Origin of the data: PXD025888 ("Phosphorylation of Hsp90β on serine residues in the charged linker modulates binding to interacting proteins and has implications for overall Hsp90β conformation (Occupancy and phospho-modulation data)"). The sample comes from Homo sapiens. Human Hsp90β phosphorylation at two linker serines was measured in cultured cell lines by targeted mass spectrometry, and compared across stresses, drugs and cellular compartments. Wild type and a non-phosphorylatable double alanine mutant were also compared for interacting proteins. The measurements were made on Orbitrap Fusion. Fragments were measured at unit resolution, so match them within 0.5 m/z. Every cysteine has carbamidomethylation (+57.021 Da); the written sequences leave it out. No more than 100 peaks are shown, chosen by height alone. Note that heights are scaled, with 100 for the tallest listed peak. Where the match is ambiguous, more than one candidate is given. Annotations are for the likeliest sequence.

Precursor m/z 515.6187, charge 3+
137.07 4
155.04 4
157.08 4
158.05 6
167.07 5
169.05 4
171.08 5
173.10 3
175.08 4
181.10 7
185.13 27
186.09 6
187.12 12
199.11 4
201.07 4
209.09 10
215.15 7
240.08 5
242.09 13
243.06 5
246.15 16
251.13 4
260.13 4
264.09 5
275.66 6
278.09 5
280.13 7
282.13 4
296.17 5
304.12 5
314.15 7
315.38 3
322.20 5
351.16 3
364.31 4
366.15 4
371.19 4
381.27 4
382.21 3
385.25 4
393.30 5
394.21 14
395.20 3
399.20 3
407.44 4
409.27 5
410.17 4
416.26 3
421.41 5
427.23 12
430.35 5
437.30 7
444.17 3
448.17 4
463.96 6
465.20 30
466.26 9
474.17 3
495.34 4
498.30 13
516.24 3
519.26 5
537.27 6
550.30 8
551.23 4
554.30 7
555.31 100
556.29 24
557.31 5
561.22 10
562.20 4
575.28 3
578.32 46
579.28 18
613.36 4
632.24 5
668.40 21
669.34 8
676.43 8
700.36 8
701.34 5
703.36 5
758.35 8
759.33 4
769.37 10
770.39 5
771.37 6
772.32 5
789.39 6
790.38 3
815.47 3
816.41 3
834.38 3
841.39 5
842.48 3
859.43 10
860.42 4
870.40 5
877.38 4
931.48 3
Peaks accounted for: 185.13 = y1, 296.17 = y2-H2O, 314.15 = y2, 394.21 = b4, 395.20 = b4 isotope, 409.27 = y3-H2O, 427.23 = y3, 465.20 = b5, 466.26 = b5 isotope, 498.30 = y4, 537.27 = y5-H2O, 550.30 = a6, 555.31 = y5, 556.29 = y5 isotope, 561.22 = b6-NH3, 562.20 = b6-NH3 isotope, 578.32 = b6, 579.28 = b6 isotope, 668.40 = y6, 669.34 = y6 isotope, 758.35 = b8-H2O, 759.33 = b8-H2O isotope, 769.37 = y7, 770.39 = y7 isotope, 859.43 = b9-H2O, 870.40 = y8, 877.38 = b9
Assignment: NAAHALPTTLGALER(+10)
Confidence in the match: 0.99
Modifications: a heavy SILAC label on R15 | Formula: C60[13C]6H111N17[15N]4O21 | Precursor error: -0.2 ppm | Matched intensity: 53% | Backbone bonds with an ion: 11 of 14 | Measured neutral mass: 1543.834 Da | Order not fixed by the main ion series: N1-H4